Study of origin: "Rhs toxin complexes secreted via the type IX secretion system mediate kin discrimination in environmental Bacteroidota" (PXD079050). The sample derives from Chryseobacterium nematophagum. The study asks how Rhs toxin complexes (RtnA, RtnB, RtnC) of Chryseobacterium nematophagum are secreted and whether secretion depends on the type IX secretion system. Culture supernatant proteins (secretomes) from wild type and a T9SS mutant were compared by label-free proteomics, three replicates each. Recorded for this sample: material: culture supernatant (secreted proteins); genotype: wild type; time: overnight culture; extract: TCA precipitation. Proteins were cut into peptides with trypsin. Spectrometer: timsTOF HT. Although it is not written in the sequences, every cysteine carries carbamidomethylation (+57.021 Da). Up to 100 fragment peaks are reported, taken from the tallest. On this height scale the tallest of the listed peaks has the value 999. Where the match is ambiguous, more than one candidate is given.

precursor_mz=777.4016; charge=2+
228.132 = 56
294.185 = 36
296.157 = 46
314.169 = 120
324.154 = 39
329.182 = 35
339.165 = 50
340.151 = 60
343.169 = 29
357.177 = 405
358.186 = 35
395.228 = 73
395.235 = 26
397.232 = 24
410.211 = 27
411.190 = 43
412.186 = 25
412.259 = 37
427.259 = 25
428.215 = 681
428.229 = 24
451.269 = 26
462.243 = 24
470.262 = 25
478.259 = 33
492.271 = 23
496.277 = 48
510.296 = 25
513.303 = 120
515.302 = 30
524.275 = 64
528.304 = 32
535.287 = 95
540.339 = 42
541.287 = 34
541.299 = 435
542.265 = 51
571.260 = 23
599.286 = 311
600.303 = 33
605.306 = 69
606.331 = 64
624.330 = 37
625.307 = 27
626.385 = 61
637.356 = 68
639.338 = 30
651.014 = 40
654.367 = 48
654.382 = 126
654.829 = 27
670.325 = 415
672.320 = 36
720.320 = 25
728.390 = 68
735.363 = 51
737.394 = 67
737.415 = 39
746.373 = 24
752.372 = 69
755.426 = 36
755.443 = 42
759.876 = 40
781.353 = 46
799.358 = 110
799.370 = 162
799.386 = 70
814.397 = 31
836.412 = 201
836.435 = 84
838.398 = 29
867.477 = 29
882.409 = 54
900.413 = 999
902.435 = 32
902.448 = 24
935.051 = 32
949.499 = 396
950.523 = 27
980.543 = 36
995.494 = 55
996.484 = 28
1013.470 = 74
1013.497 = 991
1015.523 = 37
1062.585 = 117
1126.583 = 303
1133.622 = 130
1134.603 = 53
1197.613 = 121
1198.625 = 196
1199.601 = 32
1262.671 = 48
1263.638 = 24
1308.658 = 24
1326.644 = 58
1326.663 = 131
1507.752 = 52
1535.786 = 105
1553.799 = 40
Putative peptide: NLEAILTEAGM(+15.99)TFK
Posterior probability: 0.99
PTMs: oxidation on M11
Elemental formula: C68H112N16O23S
Precursor mass error: +5.1 ppm
Intensity explained: 73%
Bonds covered: 11 of 13
From protein: RidA family protein (D1631_01585, A0A3M7TCN2)
Position in protein: 56-69
Neutral mass: 1552.789 Da
Residues whose order the peaks leave open: N1-L2, F13-K14
Assignments:
m/z 228.132: b2
m/z 294.185: y2
m/z 314.169: LEA internal
m/z 329.182: a3
m/z 339.165: b3-H2O
m/z 340.151: b3-NH3
m/z 357.177: b3
m/z 395.228: y3
m/z 411.190: b4-NH3
m/z 428.215: b4
m/z 513.303: a5
m/z 524.275: b5-NH3
m/z 535.287: y5-CH4SO
m/z 541.299: b5
m/z 542.265: y4
m/z 599.286: y5
m/z 626.385: a6
m/z 637.356: b6-NH3
m/z 654.382: b6
m/z 654.829: y12-H2O^2
m/z 670.325: y6
m/z 735.363: y7-CH4SO
m/z 737.415: b7-H2O
m/z 755.426: b7
m/z 781.353: y7-H2O
m/z 799.370: y7
m/z 836.412: y8-CH4SO
m/z 882.409: y8-H2O
m/z 900.413: y8
m/z 949.499: y9-CH4SO
m/z 995.494: b10-NH3
m/z 1013.497: y9
m/z 1062.585: y10-CH4SO
m/z 1126.583: y10
m/z 1133.622: y11-CH4SO
m/z 1197.613: y11
m/z 1262.671: y12-CH4SO
m/z 1308.658: y12-H2O
m/z 1326.663: y12